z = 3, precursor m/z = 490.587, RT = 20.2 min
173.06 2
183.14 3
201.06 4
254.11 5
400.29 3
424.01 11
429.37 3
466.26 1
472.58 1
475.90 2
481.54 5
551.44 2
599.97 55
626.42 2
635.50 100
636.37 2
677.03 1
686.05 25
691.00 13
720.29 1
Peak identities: 635.50 y11^2; 599.97 y10^2; 686.05 y12^2; 424.01 y11^3; 201.06 b2; 183.14 b2-18; 400.29 y10^3; 429.37 y7^2; 173.06 a2
Best hit: VTAPDEPIEKNEK, probability 90%
Mods: none; Theoretical neutral mass: 1468.7409 Da; Backbone bonds with an ion: 4 of 12; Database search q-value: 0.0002

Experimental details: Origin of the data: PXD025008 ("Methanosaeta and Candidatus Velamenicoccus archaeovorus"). Sample conditions: run type: fraction series; organism: Methanosaeta and Candidatus Velamenicoccus archaeovorus (enrichment culture); material: cells; medium: methanogenic medium with limonene as carbon source; extract: 10 000 S pellet (10kS cells); fraction: gel slice 04. The proteins had been digested by trypsin. Acquired on LTQ Orbitrap Velos with CID. Expect fragment mass errors of up to 0.5 m/z.